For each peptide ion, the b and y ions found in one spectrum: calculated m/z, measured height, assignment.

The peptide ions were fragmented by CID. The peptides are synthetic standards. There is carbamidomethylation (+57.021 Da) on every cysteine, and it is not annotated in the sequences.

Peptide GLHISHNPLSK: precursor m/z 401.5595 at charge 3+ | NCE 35
mz 782.416; abundance 40; label y7
mz 759.390; abundance 30; label b7
mz 645.347; abundance 80; label b6
mz 558.325; abundance 200; label y5
mz 528.783; abundance 120; label b10^2
mz 516.783; abundance 689; label y9^2
mz 508.288; abundance 70; label b5
mz 485.267; abundance 80; label b9^2
mz 448.253; abundance 380; label y8^2
mz 444.282; abundance 629; label y4
mz 428.725; abundance 40; label b8^2
mz 421.256; abundance 30; label b4
mz 391.711; abundance 170; label y7^2
mz 380.198; abundance 999; label b7^2
mz 348.195; abundance 80; label y6^2
mz 347.229; abundance 30; label y3
mz 323.177; abundance 310; label b6^2
mz 308.172; abundance 140; label b3
mz 279.666; abundance 60; label y5^2
mz 234.145; abundance 60; label y2
mz 222.644; abundance 100; label y4^2
mz 171.113; abundance 40; label b2
mz 147.113; abundance 30; label y1

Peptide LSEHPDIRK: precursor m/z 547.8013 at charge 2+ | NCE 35
mz 948.490; abundance 40; label b8
mz 894.479; abundance 40; label y7
mz 792.389; abundance 30; label b7
mz 765.437; abundance 130; label y6
mz 679.305; abundance 899; label b6
mz 628.378; abundance 939; label y5
mz 531.325; abundance 60; label y4
mz 491.259; abundance 230; label y8^2
mz 474.749; abundance 210; label b8^2
mz 467.225; abundance 370; label b4
mz 447.743; abundance 140; label y7^2
mz 416.298; abundance 999; label y3
mz 383.222; abundance 340; label y6^2
mz 314.692; abundance 20; label y5^2
mz 303.214; abundance 30; label y2
mz 201.123; abundance 10; label b2

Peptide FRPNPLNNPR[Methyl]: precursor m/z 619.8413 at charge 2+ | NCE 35
mz 1050.548; abundance 70; label b9
mz 953.495; abundance 220; label b8
mz 935.506; abundance 999; label y8
mz 839.452; abundance 90; label b7
mz 838.453; abundance 30; label y7
mz 725.409; abundance 90; label b6
mz 724.410; abundance 280; label y6
mz 627.357; abundance 10; label y5
mz 612.325; abundance 10; label b5
mz 546.307; abundance 50; label y9^2
mz 525.778; abundance 20; label b9^2
mz 515.273; abundance 100; label b4
mz 514.273; abundance 30; label y4
mz 477.251; abundance 20; label b8^2
mz 468.257; abundance 150; label y8^2
mz 419.730; abundance 10; label y7^2
mz 401.230; abundance 10; label b3
mz 400.230; abundance 20; label y3
mz 363.208; abundance 10; label b6^2
mz 362.709; abundance 20; label y6^2
mz 304.177; abundance 260; label b2
mz 286.187; abundance 70; label y2
mz 189.135; abundance 20; label y1

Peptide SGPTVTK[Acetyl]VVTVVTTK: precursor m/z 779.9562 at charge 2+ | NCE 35
mz 1412.800; abundance 50; label b14
mz 1317.799; abundance 40; label y12
mz 1311.752; abundance 40; label b13
mz 1216.751; abundance 170; label y11
mz 1210.704; abundance 140; label b12
mz 1117.683; abundance 999; label y10
mz 1111.636; abundance 90; label b11
mz 1016.635; abundance 170; label y9
mz 1012.567; abundance 90; label b10
mz 911.520; abundance 150; label b9
mz 846.529; abundance 220; label y8
mz 812.451; abundance 120; label b8
mz 747.461; abundance 410; label y7
mz 736.440; abundance 60; label y14^2
mz 713.383; abundance 120; label b7
mz 707.929; abundance 310; label y13^2
mz 706.903; abundance 80; label b14^2
mz 659.403; abundance 40; label y12^2
mz 656.380; abundance 190; label b13^2
mz 648.393; abundance 300; label y6
mz 608.879; abundance 50; label y11^2
mz 605.856; abundance 50; label b12^2
mz 559.345; abundance 40; label y10^2
mz 556.322; abundance 20; label b11^2
mz 547.345; abundance 70; label y5
mz 543.277; abundance 50; label b6
mz 506.787; abundance 30; label b10^2
mz 456.263; abundance 10; label b9^2
mz 448.277; abundance 170; label y4
mz 442.230; abundance 60; label b5
mz 423.768; abundance 250; label y8^2
mz 406.729; abundance 20; label b8^2
mz 374.234; abundance 10; label y7^2
mz 357.195; abundance 20; label b7^2
mz 349.208; abundance 120; label y3
mz 343.161; abundance 30; label b4
mz 248.160; abundance 20; label y2

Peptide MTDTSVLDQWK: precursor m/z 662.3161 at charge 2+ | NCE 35
mz 1192.584; abundance 171; label y10
mz 1177.519; abundance 390; label b10
mz 1091.537; abundance 609; label y9
mz 991.440; abundance 171; label b9
mz 976.510; abundance 244; label y8
mz 875.462; abundance 512; label y7
mz 863.382; abundance 195; label b8
mz 788.430; abundance 585; label y6
mz 748.355; abundance 463; label b7
mz 689.362; abundance 999; label y5
mz 635.271; abundance 219; label b6
mz 596.796; abundance 219; label y10^2
mz 576.278; abundance 926; label y4
mz 546.272; abundance 73; label y9^2
mz 536.202; abundance 171; label b5
mz 488.759; abundance 24; label y8^2
mz 461.251; abundance 219; label y3
mz 449.170; abundance 171; label b4
mz 348.122; abundance 97; label b3
mz 333.192; abundance 244; label y2
mz 233.095; abundance 219; label b2

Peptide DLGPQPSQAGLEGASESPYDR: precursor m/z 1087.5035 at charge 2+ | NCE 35
mz 1884.861; abundance 20; label b19
mz 1663.756; abundance 829; label y16
mz 1624.745; abundance 130; label b17
mz 1566.703; abundance 50; label y15
mz 1537.713; abundance 170; label b16
mz 1479.671; abundance 90; label y14
mz 1408.670; abundance 40; label b15
mz 1351.612; abundance 250; label y13
mz 1321.638; abundance 150; label b14
mz 1280.575; abundance 330; label y12
mz 1250.601; abundance 20; label b13
mz 1223.554; abundance 60; label y11
mz 1193.580; abundance 130; label b12
mz 1110.470; abundance 230; label y10
mz 1064.537; abundance 110; label b11
mz 1029.990; abundance 90; label y20^2
mz 981.427; abundance 320; label y9
mz 973.448; abundance 999; label y19^2
mz 951.453; abundance 20; label b10
mz 944.937; abundance 400; label y18^2
mz 924.406; abundance 60; label y8
mz 896.411; abundance 10; label y17^2
mz 894.432; abundance 120; label b9
mz 853.369; abundance 300; label y7
mz 832.382; abundance 170; label y16^2
mz 823.394; abundance 110; label b8
mz 766.337; abundance 80; label y6
mz 695.336; abundance 20; label b7
mz 637.294; abundance 290; label y5
mz 550.262; abundance 210; label y4
mz 511.251; abundance 80; label b5
mz 453.209; abundance 10; label y3

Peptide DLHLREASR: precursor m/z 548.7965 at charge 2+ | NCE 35
mz 922.474; abundance 30; label b8
mz 835.442; abundance 10; label b7
mz 764.405; abundance 40; label b6
mz 635.362; abundance 10; label b5
mz 491.283; abundance 999; label y8^2
mz 462.231; abundance 30; label y4
mz 461.741; abundance 20; label b8^2
mz 434.741; abundance 50; label y7^2
mz 366.177; abundance 30; label b3
mz 333.188; abundance 50; label y3
mz 175.119; abundance 20; label y1

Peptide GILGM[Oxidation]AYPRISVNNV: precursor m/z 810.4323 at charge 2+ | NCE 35
mz 1388.735; abundance 50; label b13
mz 1336.668; abundance 50; label y12
mz 1279.646; abundance 30; label y11
mz 1274.693; abundance 270; label b12
mz 1175.624; abundance 100; label b11
mz 1132.611; abundance 150; label y10
mz 1088.592; abundance 240; label b10
mz 1061.574; abundance 220; label y9
mz 975.508; abundance 60; label b9
mz 898.510; abundance 999; label y8
mz 819.407; abundance 30; label b8
mz 801.458; abundance 170; label y7
mz 781.922; abundance 569; label y14^2
mz 751.893; abundance 390; label b14^2
mz 725.380; abundance 310; label y13^2
mz 722.354; abundance 460; label b7
mz 694.871; abundance 230; label b13^2
mz 668.838; abundance 90; label y12^2
mz 645.357; abundance 40; label y6
mz 640.327; abundance 20; label y11^2
mz 637.850; abundance 40; label b12^2
mz 588.316; abundance 30; label b11^2
mz 559.291; abundance 70; label b6
mz 544.800; abundance 20; label b10^2
mz 532.273; abundance 60; label y5
mz 531.291; abundance 30; label y9^2
mz 488.254; abundance 50; label b5
mz 445.241; abundance 30; label y4
mz 346.172; abundance 60; label y3

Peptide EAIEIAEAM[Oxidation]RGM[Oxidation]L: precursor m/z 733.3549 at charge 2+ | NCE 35
mz 1187.573; abundance 90; label b11
mz 1152.539; abundance 80; label y10
mz 1130.551; abundance 120; label b10
mz 1023.496; abundance 140; label y9
mz 974.450; abundance 80; label b9
mz 910.412; abundance 420; label y8
mz 839.375; abundance 260; label y7
mz 827.415; abundance 80; label b8
mz 756.377; abundance 70; label b7
mz 710.332; abundance 230; label y6
mz 667.808; abundance 999; label b12^2
mz 639.295; abundance 150; label y5
mz 633.315; abundance 60; label y11^2
mz 627.335; abundance 100; label b6
mz 594.290; abundance 170; label b11^2
mz 576.773; abundance 10; label y10^2
mz 565.779; abundance 20; label b10^2
mz 556.298; abundance 110; label b5
mz 512.252; abundance 10; label y9^2
mz 492.260; abundance 120; label y4
mz 443.214; abundance 90; label b4
mz 336.159; abundance 40; label y3
mz 314.171; abundance 30; label b3
mz 279.137; abundance 30; label y2

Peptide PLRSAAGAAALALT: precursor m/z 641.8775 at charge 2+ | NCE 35
mz 1050.605; abundance 140; label b12
mz 979.568; abundance 100; label b11
mz 866.484; abundance 80; label b10
mz 795.447; abundance 60; label b9
mz 724.410; abundance 120; label b8
mz 687.404; abundance 10; label y8
mz 653.373; abundance 10; label b7
mz 630.382; abundance 30; label y7
mz 596.352; abundance 80; label b6
mz 593.351; abundance 30; label y13^2
mz 582.348; abundance 400; label b13^2
mz 559.345; abundance 30; label y6
mz 536.809; abundance 10; label y12^2
mz 525.806; abundance 999; label b12^2
mz 525.314; abundance 40; label b5
mz 490.288; abundance 340; label b11^2
mz 488.308; abundance 10; label y5
mz 454.277; abundance 40; label b4
mz 433.746; abundance 110; label b10^2
mz 417.271; abundance 20; label y4
mz 398.227; abundance 40; label b9^2
mz 367.245; abundance 50; label b3
mz 233.150; abundance 20; label y2

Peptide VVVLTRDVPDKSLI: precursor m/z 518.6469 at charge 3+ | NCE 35
mz 882.541; abundance 113; label b8
mz 783.472; abundance 113; label b7
mz 727.932; abundance 48; label y13^2
mz 711.919; abundance 81; label b13^2
mz 678.398; abundance 999; label y12^2
mz 672.393; abundance 500; label y6
mz 655.377; abundance 32; label b12^2
mz 628.864; abundance 258; label y11^2
mz 575.340; abundance 64; label y5
mz 572.322; abundance 129; label y10^2
mz 490.300; abundance 64; label b9^2
mz 460.313; abundance 16; label y4
mz 441.774; abundance 306; label b8^2
mz 411.297; abundance 32; label b4
mz 392.240; abundance 48; label b7^2
mz 386.234; abundance 32; label y7^2
mz 336.700; abundance 226; label y6^2
mz 334.726; abundance 16; label b6^2
mz 298.213; abundance 48; label b3
mz 288.174; abundance 32; label y5^2
mz 245.186; abundance 306; label y2
mz 199.144; abundance 145; label b2